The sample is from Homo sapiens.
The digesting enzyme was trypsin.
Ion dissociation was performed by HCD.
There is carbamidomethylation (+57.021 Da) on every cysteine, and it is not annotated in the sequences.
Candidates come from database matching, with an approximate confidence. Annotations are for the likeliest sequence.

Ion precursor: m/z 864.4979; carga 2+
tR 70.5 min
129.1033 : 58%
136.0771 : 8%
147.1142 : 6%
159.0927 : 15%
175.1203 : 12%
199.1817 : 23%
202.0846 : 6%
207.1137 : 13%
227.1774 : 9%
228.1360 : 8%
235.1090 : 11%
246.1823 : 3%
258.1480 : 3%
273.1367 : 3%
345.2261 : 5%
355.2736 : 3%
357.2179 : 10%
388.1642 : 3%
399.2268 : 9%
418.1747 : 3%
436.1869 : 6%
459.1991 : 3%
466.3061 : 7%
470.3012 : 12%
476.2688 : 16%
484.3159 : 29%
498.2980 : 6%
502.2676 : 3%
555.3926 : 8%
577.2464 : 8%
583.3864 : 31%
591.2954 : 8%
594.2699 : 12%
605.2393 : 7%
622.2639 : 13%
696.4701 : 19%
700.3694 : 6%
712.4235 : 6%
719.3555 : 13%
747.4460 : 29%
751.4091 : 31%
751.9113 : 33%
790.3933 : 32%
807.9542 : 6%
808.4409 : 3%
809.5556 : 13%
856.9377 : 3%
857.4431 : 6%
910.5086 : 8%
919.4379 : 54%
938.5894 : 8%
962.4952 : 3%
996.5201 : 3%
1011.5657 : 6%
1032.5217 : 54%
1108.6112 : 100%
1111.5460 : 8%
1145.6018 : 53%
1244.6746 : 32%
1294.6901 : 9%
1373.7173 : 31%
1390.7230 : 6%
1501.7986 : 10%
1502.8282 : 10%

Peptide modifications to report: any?
None.

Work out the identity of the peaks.
y1 175.12, a2 199.18, b2 227.18, internal-KE 258.15, y3 345.23, b3 355.27, internal-KEV 357.22, b4-18 466.31, internal-IKEV 470.30, y4 476.27, b4 484.32, a5 555.39, b5 583.39, y5 591.30, b6 696.47, y6 719.36, y13^2+ 751.41, y13^2+ isotope 751.91, y7 790.39, y14^2+ 807.95, b7 809.56, y8 919.44, y9 1032.52, y10 1145.60, y11 1244.67, y12 1373.72

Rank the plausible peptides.
IIKEVLLEAQDMAVR [99%]

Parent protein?
Large ribosomal subunit protein uL22m (MRPL22, Q9NWU5), residues 110 to 124.

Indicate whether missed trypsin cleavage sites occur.
1; cleavage was missed after K3.

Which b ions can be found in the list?
b2, b3, b4, b5, b6 and b7.